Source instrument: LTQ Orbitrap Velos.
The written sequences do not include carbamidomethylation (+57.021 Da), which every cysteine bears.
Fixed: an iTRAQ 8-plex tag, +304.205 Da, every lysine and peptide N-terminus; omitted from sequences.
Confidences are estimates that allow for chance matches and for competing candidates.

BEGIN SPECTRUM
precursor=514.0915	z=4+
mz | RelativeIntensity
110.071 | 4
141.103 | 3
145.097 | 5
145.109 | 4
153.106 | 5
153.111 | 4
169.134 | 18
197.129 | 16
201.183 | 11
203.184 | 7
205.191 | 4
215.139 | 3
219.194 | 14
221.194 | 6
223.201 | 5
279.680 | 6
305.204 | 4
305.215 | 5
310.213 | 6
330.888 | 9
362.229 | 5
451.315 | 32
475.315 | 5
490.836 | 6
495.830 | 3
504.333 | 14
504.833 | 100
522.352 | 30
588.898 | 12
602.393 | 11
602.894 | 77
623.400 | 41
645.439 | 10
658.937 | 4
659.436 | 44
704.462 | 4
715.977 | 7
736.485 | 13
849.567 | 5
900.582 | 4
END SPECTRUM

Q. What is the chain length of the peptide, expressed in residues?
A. The peptide has 11 residues.

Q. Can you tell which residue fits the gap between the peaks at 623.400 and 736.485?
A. Observed difference: 113.085. Matching residue: leucine or isoleucine (L/I). Residue mass: 113.084.

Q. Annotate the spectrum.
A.
169.134	PV-CO internal
197.129	PV internal
215.139	IT internal
305.215	tag ion
310.213	PVI internal
362.229	b1
451.315	y1
475.315	b2
495.830	b4-H2O++
504.833	b4++
522.352	y2
602.894	b6++
623.400	y3
659.436	b7++
715.977	b8++
736.485	y4
849.567	y5

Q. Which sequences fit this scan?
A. GITKPVIITAK
How sure: 99%